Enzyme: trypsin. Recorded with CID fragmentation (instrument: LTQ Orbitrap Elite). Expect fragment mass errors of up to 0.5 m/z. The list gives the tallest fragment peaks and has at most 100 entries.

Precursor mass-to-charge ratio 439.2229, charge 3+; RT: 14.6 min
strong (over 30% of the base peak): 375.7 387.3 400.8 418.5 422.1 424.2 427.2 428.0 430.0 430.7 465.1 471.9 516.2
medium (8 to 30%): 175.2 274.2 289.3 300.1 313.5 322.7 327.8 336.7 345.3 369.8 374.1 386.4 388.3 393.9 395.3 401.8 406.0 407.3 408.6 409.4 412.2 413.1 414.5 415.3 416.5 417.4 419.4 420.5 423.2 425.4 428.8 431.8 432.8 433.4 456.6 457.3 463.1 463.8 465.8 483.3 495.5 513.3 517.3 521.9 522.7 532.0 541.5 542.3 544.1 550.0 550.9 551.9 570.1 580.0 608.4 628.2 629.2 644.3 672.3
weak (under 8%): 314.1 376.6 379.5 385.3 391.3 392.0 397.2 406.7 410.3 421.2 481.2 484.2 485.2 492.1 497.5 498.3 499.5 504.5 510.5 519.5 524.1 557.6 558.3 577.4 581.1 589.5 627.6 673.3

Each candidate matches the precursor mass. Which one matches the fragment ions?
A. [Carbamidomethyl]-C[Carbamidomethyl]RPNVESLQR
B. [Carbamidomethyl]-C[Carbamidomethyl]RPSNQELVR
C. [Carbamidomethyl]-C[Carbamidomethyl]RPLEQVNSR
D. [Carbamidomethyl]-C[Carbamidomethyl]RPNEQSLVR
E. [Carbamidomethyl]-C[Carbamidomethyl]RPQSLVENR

B = [Carbamidomethyl]-C[Carbamidomethyl]RPSNQELVR. Matched ions (b and y): 7 for A, 17 for B, 7 for C, 10 for D and 9 for E.

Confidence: probable, 85%
Ions assigned: y1 (175.2), y2 (274.2), y5++ (322.7), b5++ (336.7), b2 (374.1), y3 (387.3), y3 iso1 (388.3), b6++ (400.8), b7++ (465.1), y8++ (471.9), y4 (516.2), y4 iso1 (517.3), b8++ (521.9), y9++ (550.0), b4 (558.3), y5 (644.3), b5 (672.3), b5 iso1 (673.3)